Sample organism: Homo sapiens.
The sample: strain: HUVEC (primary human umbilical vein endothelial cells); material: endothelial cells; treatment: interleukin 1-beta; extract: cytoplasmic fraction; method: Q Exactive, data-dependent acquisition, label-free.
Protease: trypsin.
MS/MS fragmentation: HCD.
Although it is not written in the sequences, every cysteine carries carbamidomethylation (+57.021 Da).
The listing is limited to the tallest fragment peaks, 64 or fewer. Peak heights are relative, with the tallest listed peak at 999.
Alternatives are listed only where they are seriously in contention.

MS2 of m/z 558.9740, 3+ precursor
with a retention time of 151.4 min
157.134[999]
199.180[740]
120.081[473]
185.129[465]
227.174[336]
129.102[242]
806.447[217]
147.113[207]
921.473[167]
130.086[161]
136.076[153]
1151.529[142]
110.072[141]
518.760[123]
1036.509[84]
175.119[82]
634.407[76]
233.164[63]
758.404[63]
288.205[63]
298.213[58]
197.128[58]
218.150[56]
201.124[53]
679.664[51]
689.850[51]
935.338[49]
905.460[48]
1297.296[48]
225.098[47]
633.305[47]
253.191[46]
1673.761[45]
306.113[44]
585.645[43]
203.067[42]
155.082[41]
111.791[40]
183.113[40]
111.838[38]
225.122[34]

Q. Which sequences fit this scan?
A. AILILDN(+0.98)DGDRLFAK
Certainty: firm

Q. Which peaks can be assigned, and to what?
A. {"120.08": "Imm-F", "129.10": "y1-H2O", "130.09": "y1-NH3", "147.11": "y1", "157.13": "a2", "183.11": "y3^2+", "185.13": "b2", "199.18": "internal-IL-CO", "201.12": "y2-NH3", "218.15": "y2", "227.17": "internal-IL", "298.21": "b3", "518.76": "y9^2+", "634.41": "y5", "806.45": "y7", "921.47": "y8", "1036.51": "y9", "1151.53": "y10"}

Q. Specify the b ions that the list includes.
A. b2 and b3.